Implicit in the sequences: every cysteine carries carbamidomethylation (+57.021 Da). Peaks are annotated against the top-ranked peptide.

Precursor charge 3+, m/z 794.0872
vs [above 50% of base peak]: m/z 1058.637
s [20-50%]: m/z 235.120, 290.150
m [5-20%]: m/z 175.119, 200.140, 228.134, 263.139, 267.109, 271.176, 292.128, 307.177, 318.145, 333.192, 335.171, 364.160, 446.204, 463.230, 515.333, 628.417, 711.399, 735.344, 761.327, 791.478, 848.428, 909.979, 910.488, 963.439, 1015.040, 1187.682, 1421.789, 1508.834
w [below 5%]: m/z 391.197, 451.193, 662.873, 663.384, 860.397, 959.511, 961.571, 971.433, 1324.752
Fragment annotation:
ion	m/z
y(1)	175.119
QV-CO internal	200.140
QV internal	228.134
PH internal	235.120
VY internal	263.139
HE internal	267.109
y(2)-NH3	271.176
YQ internal	292.128
a(2)	307.177
b(2)-NH3	318.145
b(2)	335.171
PHE internal	364.160
YQV internal	391.197
b(3)-NH3	446.204
SPHE internal	451.193
b(3)	463.230
y(4)	515.333
y(5)	628.417
y(11)^2	662.873
y(12)^2	711.399
y(6)	791.478
y(15)^2	909.979
y(15)^2 13C	910.488
y(16)^2	959.511
y(17)-NH3^2	1015.040
y(9)	1058.637
y(10)	1187.682
y(11)	1324.752
y(12)	1421.789
y(13)	1508.834
Peptide: K[Carbamyl]YQVYFSPHEPGIYILNIR (favoured, 75%); alternatively [Carbamyl]-KYQVYFSPHEPGIYILNIR (outside chance, 15%)
Precursor neutral mass: 2379.240 Da

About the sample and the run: Biological source: Dreissena polymorpha. Protein cleavage by trypsin. Spectra were acquired on Q Exactive HF.